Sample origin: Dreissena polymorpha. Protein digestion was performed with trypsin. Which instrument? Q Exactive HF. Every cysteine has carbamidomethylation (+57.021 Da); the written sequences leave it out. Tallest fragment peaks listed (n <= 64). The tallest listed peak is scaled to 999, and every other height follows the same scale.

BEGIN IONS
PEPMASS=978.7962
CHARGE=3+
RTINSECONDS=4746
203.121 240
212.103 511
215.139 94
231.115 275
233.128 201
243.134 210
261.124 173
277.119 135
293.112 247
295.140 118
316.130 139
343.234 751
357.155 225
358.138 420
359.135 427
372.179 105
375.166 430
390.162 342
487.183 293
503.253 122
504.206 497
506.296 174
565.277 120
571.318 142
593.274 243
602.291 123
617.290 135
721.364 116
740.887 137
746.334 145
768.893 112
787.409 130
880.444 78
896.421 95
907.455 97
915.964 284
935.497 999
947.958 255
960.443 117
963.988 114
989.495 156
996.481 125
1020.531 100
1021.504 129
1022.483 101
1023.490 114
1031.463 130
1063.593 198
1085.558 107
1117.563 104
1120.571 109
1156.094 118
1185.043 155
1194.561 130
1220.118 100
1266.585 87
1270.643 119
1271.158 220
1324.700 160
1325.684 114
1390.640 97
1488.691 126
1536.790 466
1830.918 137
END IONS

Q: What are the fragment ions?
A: 343.234 y3, 506.296 y4, 935.497 y9, 1063.593 y10, 1324.700 y12, 1536.790 y14, 768.893 y14(2+), 947.958 y17(2+), 1021.504 y18(2+), 212.103 b2, 375.166 b3, 504.206 b4, 617.290 b5, 746.334 b6, 1830.918 y17-CH4SO, 915.964 y17-CH4SO(2+), 989.495 y18-CH4SO(2+), 357.155 b3-H2O, 358.138 b3-NH3, 487.183 b4-NH3, 215.139 internal EI-CO, 233.128 internal PY-CO, 243.134 internal EI, 261.124 internal PY, 277.119 internal EF, 293.112 internal YE, 359.135 internal PNM[Oxidation], 372.179 internal EIE, 593.274 internal PGFGAY, 602.291 internal PDNFK

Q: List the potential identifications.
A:
#1 NPYEIEFFPNM[Oxidation]PDNFKPGFGAYPVK (confidence 0.99)

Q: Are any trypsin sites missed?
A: Missed sites: 0.

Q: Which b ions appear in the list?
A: b2, b3, b4, b5 and b6.